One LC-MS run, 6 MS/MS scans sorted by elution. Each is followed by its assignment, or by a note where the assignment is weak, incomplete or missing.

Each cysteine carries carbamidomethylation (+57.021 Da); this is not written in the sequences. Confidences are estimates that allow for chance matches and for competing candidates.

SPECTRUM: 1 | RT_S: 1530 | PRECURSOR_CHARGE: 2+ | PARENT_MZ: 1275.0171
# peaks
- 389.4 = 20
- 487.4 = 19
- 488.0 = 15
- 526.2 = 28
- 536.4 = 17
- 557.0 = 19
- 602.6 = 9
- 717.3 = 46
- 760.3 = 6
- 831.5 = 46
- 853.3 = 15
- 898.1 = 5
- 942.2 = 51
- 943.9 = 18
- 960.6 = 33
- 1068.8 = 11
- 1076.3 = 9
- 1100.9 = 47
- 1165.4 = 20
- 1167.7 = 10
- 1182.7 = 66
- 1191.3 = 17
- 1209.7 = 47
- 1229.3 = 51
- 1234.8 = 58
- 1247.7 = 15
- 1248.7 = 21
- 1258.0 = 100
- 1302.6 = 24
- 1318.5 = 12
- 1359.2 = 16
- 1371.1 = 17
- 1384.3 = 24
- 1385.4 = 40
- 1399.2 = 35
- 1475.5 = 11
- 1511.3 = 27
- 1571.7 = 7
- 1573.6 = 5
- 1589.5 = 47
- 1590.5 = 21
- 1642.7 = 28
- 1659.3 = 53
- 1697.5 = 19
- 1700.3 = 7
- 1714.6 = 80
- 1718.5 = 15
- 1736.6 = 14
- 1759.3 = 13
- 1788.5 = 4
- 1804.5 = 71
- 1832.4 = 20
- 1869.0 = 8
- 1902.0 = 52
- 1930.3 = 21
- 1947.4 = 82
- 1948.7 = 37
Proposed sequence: NAYNQGLECDHGDDEGGDDGVSPK
Estimated confidence: secure
Runners-up: -
Marked peaks:
- 487.4: y5
- 602.6: y6
- 717.3: y7
- 831.5: y9
- 960.6: y10
- 1100.9: y21++
- 1165.4: b10
- 1182.7: y22++
- 1247.7: y13
- 1302.6: b11
- 1384.3: y14
- 1571.7: b14-H2O
- 1589.5: b14
- 1590.5: b14 isotope
- 1642.7: y16-NH3
- 1659.3: y16
- 1718.5: b15
- 1788.5: y17
- 1902.0: y18

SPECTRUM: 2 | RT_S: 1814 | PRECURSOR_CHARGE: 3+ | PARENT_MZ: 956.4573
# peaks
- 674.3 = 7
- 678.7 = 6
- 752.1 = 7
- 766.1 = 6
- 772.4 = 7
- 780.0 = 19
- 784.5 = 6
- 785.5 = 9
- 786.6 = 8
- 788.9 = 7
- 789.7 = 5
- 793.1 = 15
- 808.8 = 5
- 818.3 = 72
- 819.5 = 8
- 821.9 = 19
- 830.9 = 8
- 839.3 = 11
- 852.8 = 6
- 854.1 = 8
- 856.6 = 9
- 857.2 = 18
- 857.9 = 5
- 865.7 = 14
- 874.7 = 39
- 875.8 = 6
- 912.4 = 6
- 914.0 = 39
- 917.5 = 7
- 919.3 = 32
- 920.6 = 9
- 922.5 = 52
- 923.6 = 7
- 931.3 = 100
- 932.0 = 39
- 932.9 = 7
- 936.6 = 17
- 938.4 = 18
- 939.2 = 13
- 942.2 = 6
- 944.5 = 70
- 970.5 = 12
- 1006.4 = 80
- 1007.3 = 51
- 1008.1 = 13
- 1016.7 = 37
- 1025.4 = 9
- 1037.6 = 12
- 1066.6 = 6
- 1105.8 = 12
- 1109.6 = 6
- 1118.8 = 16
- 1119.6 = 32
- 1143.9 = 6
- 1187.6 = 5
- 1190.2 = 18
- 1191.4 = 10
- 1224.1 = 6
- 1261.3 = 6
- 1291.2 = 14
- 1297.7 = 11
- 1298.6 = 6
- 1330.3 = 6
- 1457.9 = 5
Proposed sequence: CIACQCPSKQNQTTAISTPASSEISK
Estimated confidence: probable
Runners-up: -
Marked peaks:
- 674.3: b11++
- 793.1: b6
- 808.8: y16-H2O++
- 818.3: y8
- 839.3: b14++
- 874.7: b15++
- 919.3: y9
- 931.3: b16++
- 1006.4: y10
- 1007.3: y10 isotope
- 1025.4: b18++
- 1119.6: y11
- 1143.9: b21-H2O++
- 1297.7: y24++
- 1330.3: b11-NH3

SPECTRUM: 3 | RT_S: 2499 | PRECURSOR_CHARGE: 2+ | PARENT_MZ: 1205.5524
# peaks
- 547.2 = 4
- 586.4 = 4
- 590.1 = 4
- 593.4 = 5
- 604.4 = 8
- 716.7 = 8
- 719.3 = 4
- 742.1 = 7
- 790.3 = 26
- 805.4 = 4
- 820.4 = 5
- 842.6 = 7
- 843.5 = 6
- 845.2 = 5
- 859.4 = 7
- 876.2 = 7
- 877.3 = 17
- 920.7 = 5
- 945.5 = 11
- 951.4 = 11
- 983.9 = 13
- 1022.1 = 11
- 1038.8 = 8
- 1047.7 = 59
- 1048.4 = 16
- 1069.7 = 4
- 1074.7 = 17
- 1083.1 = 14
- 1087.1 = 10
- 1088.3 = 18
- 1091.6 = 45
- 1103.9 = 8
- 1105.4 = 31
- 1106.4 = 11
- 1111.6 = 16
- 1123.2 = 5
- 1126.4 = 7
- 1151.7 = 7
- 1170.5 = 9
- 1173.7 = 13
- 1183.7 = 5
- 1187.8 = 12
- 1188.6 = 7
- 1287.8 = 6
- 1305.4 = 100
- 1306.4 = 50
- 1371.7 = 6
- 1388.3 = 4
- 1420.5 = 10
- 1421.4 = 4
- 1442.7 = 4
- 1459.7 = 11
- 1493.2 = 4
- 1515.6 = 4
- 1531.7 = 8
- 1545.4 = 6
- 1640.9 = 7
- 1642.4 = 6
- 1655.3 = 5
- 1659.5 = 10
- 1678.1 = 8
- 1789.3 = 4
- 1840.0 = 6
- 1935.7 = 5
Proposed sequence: VESPGTYQQDPWAMTDEEKAK
Estimated confidence: secure
Runners-up: -
Marked peaks:
- 604.4: y5
- 719.3: y6
- 820.4: y7
- 845.2: b8-NH3
- 951.4: y8
- 1022.1: y9
- 1038.8: y18-H2O++
- 1047.7: y18++
- 1088.3: b10-NH3
- 1091.6: y19++
- 1105.4: b10
- 1106.4: b10 isotope
- 1305.4: y11
- 1306.4: y11 isotope
- 1420.5: y12
- 1421.4: y12 isotope
- 1442.7: b13-NH3
- 1459.7: b13
- 1659.5: y14-NH3
- 1935.7: b17

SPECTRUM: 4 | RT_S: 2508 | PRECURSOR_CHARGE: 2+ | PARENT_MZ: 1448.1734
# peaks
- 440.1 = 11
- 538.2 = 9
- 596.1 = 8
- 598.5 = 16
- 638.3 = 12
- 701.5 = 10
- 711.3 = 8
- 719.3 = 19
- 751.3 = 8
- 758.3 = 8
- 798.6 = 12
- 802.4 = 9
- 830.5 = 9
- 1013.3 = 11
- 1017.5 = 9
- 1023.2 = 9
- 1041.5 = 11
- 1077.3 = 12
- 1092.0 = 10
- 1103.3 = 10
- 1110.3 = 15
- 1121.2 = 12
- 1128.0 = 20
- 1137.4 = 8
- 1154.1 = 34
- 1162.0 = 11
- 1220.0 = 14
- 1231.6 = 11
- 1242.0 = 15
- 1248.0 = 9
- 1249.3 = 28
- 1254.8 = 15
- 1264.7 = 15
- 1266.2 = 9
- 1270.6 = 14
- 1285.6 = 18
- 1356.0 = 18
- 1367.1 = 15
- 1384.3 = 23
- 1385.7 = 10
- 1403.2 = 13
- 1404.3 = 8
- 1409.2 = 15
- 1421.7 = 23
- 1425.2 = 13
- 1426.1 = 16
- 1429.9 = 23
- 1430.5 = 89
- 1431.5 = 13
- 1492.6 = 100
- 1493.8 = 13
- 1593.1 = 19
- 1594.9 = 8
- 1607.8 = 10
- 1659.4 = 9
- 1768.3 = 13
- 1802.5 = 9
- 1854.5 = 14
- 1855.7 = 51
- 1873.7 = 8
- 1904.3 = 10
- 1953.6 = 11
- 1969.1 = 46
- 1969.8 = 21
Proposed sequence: LAALALASSENSSSTPEECEEMSEKPK
Estimated confidence: probable
Runners-up: -
Marked peaks:
- 440.1: b5
- 711.3: b8
- 719.3: y6
- 798.6: b9
- 1041.5: b11
- 1137.4: y9
- 1285.6: b14-NH3
- 1356.0: y25++
- 1385.7: b15-H2O
- 1492.6: y12
- 1854.5: y16
- 1969.1: y17

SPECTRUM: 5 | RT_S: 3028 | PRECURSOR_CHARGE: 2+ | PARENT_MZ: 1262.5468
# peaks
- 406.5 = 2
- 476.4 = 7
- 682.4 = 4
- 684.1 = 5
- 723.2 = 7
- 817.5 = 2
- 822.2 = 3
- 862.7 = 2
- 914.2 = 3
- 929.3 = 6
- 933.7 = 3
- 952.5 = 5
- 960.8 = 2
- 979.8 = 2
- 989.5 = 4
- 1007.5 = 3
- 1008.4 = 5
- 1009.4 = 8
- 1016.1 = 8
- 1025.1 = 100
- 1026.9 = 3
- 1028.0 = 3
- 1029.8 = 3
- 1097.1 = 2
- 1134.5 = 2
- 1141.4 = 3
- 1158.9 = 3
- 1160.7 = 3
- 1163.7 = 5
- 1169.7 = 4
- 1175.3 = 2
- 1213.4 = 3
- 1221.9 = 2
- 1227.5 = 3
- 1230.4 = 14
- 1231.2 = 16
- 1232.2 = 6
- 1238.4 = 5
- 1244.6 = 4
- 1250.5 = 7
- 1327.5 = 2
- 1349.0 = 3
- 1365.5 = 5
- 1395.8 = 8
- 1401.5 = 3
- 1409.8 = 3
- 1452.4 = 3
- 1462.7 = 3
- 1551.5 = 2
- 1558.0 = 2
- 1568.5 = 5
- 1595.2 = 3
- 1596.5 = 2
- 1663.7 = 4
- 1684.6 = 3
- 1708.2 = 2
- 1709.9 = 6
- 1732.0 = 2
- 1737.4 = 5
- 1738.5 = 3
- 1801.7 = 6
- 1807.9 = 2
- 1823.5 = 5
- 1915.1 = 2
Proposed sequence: NM[+15.9949]VDPKDIDDDLEGEVTEECGK
Estimated confidence: probable
Runners-up: -
Marked peaks:
- 684.1: b6-NH3
- 723.2: y6
- 822.2: y7
- 929.3: b8
- 1008.4: y9
- 1016.1: y18-H2O++
- 1025.1: y18++
- 1141.4: b10-H2O
- 1250.5: y11
- 1365.5: y12
- 1684.6: b15-H2O
- 1801.7: b16

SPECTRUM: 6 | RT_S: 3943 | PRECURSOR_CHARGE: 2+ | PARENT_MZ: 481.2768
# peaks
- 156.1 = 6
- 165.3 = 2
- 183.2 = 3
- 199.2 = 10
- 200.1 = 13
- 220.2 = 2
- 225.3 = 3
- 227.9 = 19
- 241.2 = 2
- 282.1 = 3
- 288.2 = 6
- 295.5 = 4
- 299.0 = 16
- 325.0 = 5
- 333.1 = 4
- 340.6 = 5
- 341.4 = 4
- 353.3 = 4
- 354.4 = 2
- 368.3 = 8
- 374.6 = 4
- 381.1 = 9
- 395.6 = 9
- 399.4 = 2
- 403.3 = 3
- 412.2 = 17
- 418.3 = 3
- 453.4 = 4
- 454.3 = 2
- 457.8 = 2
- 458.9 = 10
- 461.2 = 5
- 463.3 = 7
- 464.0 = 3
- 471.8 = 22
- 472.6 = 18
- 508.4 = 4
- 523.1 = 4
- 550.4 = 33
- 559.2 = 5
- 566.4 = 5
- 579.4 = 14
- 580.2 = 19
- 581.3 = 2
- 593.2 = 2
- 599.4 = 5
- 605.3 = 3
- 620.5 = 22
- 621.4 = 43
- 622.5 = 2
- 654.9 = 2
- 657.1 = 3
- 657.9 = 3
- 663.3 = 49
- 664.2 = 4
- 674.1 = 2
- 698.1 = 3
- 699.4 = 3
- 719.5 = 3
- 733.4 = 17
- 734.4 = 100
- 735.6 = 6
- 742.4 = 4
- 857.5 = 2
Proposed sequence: NLAIFDLR
Estimated confidence: favoured
Runners-up: -
Marked peaks:
- 200.1: a2
- 227.9: b2
- 282.1: b3-NH3
- 288.2: y2
- 299.0: b3
- 403.3: y3
- 412.2: b4
- 550.4: y4
- 559.2: b5
- 663.3: y5
- 664.2: y5 isotope
- 734.4: y6

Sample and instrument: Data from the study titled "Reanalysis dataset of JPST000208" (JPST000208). The sample is from Homo sapiens. Conditions of this sample: material: cultured cells; health: colorectal cancer; mixed cell lines: SW480 (non-metastatic) and SW620 (metastatic). Proteolytic enzyme: trypsin. The measurements were made on LTQ Orbitrap Velos. The fragment scans are low resolution (about ±0.5 m/z).